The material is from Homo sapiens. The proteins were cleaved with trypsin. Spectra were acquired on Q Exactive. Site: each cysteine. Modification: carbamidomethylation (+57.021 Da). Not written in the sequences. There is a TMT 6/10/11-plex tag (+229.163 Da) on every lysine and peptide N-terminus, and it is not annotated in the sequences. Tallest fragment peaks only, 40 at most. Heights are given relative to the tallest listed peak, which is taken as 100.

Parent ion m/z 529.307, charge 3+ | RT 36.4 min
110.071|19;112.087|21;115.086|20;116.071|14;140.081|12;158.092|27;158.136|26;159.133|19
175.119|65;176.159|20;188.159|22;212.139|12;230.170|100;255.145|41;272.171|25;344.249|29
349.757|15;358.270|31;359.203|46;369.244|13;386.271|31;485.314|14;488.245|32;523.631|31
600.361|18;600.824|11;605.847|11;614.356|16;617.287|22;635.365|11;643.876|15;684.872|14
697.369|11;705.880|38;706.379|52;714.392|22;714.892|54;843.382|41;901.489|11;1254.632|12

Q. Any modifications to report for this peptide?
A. No modification to report.

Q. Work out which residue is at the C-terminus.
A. Arginine, written R.

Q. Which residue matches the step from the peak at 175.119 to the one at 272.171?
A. Observed difference: 97.052. Matching residue: proline (P). Residue mass: 97.053.

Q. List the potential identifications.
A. {"RKPEEESPR": 0.99}

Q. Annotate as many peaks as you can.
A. 230.170 cleaved tag | 175.119 y1 | 359.203 y3 | 843.382 y7 | 255.145 y2-NH3 | 488.245 y4 | 523.631 precursor-NH3+++ | 386.271 b1 | 158.092 y1-NH3 | 272.171 y2 | 617.287 y5 | 112.087 R-NH3 immonium | 614.356 b6++ | 485.314 b4++ | 605.847 b6-NH3++ | 600.824 y8++

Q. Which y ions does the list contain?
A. y1, y2, y3, y4, y5, y7 and y8.

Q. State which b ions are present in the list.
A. b1, b4 and b6.

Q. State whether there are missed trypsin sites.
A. Yes: after R1 (1 in all).

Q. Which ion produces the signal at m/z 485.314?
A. It is b4++ at m/z 485.314: the first 4 residues (RKPE), charge 2+.